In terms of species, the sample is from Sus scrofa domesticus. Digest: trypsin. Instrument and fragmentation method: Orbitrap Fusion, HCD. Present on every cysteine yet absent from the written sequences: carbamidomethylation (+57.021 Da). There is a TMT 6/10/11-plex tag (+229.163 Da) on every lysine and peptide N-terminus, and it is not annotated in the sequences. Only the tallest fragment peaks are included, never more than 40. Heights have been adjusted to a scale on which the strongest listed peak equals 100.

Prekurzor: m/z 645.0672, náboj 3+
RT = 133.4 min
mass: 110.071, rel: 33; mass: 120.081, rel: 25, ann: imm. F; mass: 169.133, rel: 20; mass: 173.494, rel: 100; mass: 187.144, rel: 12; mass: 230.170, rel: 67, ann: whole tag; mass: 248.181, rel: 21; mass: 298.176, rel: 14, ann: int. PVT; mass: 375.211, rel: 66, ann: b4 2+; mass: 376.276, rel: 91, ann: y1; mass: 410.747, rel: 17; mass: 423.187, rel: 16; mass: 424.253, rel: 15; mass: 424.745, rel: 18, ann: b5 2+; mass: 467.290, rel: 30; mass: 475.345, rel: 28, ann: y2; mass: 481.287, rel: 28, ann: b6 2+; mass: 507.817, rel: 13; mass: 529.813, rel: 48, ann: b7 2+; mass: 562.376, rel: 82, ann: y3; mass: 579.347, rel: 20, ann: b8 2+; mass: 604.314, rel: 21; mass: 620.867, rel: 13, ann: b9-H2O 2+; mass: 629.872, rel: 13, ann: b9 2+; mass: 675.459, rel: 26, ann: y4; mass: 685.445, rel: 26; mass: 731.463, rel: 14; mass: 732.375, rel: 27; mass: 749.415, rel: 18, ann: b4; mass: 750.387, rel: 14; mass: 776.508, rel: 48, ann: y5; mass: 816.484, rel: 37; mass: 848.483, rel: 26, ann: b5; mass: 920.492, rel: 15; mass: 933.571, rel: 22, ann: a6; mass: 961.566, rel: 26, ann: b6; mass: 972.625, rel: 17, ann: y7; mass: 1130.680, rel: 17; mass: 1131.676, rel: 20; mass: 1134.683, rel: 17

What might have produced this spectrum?
FRSEVIPVTISVK (0.99)

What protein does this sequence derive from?
Acetyl-CoA acetyltransferase, mitochondrial (ACAT1, A0A4X1UYA3), residues 278 to 290.